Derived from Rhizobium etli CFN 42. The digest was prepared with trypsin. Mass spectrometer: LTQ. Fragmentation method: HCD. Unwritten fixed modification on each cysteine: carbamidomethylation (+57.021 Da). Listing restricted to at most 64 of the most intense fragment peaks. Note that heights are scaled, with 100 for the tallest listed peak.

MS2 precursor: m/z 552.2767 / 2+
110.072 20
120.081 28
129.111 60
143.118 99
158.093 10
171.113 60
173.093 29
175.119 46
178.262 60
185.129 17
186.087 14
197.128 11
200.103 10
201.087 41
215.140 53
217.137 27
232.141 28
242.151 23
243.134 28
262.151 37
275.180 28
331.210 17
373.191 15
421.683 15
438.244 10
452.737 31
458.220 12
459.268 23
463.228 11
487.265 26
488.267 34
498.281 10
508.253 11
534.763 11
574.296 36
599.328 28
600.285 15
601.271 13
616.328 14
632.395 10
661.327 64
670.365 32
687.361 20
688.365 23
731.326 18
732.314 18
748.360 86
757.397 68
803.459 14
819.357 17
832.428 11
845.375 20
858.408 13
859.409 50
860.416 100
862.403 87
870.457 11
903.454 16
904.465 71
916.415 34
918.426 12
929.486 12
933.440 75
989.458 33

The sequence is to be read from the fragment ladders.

Precursor (2+) at m/z 552.2767: neutral mass 1102.539 Da.

Series: y; read from: C-terminus; start: water plus a proton (19.018):
y1 175.119: +156.101 = R
y2 232.141: +57.022 = G
y3 331.210: +99.069 = V
y4 459.268: +128.058 = Q
y5 574.296: +115.028 = D
y6 661.327: +87.031 = S
y7 748.360: +87.033 = S
y8 862.403: +114.043 = N
y9 933.440: +71.037 = A
Between the last y ion and the whole peptide (MH+): 170.11 = possibly A + V, or G + L/I

b series, N-terminal residue first, counted from a proton (1.007):
b2 171.113: +170.106 = possibly A + V, or G + L/I
b3 242.151: +71.038 = A

These singly charged ions give only part of the sequence: <170.106>ANSSDQVGR.

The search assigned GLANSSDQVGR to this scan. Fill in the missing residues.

170.106 Da is GL, whose residues add up to 170.106.
Total: 1102.537 Da calculated, 1102.539 Da from the precursor.

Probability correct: 99%
Fragment matches:
  143.118 a2
  158.093 y1-NH3
  171.113 b2
  175.119 y1
  232.141 y2
  242.151 b3
  331.210 y3
  458.220 y9-H2O 2+
  459.268 y4
  574.296 y5
  661.327 y6
  748.360 y7
  845.375 y8-NH3
  862.403 y8
  916.415 y9-NH3
  933.440 y9
Further peaks fit a co-eluting peptide: AEFSATSHVR (2+), giving b2 201.087, y4 498.281, y5 599.328, y6 670.365, y7 757.397, y8 904.465